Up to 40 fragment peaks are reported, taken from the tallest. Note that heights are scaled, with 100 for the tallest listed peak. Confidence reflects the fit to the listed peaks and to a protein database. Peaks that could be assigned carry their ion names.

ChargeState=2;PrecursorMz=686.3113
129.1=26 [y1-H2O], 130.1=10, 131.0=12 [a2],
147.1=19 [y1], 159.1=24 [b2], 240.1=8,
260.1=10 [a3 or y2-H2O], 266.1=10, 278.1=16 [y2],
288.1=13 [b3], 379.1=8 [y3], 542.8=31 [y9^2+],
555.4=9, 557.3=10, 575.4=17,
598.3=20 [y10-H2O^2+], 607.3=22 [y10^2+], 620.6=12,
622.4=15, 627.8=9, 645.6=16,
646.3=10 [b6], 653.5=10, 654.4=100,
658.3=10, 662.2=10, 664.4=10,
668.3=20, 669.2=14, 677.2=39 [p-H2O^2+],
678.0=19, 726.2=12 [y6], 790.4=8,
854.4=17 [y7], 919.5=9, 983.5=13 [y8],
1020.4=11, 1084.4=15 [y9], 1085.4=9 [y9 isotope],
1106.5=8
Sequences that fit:
#1 SAETEKEM[+15.9949]ATMK	0.98
Modifications: oxidation on M8
Molecular formula: C54H94N14O23S2
Precursor mass error: +1.7 ppm
Intensity explained: 48%
Bonds covered: 8 of 11
Precursor neutral mass: 1370.608 Da

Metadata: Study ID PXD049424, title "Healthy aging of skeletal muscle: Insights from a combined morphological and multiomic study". The sample was taken from Homo sapiens. Label-free proteomic profiling of healthy human skeletal muscle biopsies from two groups, to describe molecular differences in muscle under physiological conditions. The proteomes of the two groups were compared as part of a combined morphological, transcriptomic and proteomic study. Sample conditions: material: skeletal muscle biopsy; clinical group: healthy (no neuromuscular disorder); extract: whole tissue protein lysate, tryptic digest. Peptides were produced with trypsin as the protease. Which instrument and fragmentation? Orbitrap Fusion Lumos and HCD. Fragment masses are of low resolution, good to about 0.5 m/z.